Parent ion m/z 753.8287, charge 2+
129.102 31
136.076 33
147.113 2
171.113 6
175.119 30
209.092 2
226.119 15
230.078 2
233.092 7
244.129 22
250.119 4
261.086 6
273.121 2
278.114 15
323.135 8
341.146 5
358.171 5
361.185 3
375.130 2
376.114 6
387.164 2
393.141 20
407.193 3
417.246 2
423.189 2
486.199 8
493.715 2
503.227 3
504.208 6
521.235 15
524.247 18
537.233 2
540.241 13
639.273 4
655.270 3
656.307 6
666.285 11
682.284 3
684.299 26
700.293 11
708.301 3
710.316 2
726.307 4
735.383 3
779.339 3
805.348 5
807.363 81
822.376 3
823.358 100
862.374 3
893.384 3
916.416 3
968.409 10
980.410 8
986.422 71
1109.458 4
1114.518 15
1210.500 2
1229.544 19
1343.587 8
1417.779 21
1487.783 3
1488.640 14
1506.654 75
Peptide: YNDKYP[+15.9949]ADYADR
Chance of being right: 70%
Alternative assignments: something else (30%)
Neutral mass: 1505.643 Da
Identified fragments: 136.08 Y immonium, 175.12 y1, 230.08 internal ND, 244.13 internal DK, 250.12 a2, 261.09 b2-NH3, 273.12 y2-NH3, 278.11 b2, 358.17 internal NDK, 361.19 y3, 375.13 b3-H2O, 376.11 b3-NH3, 393.14 b3, 407.19 internal DKY, 493.72 y8²⁺, 503.23 b4-H2O, 504.21 b4-NH3, 521.24 b4, 524.25 y4, 639.27 y5, 656.31 a5, 666.29 b5-H2O, 684.30 b5, 710.32 y6, 779.34 b6-H2O, 805.35 y7-H2O, 823.36 y7, 968.41 y8-H2O, 986.42 y8, 1114.52 y9, 1229.54 y10, 1343.59 y11, 1506.65 precursor

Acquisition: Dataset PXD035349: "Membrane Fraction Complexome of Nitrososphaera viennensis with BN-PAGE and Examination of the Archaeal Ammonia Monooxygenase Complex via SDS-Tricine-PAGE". The sample was prepared from Nitrososphaera viennensis EN76. Proteins were subjected to digestion with trypsin. Note that the instrument was Q Exactive HF. Processing: isotope clusters collapsed and converted to charge 1; other peaks left as measured.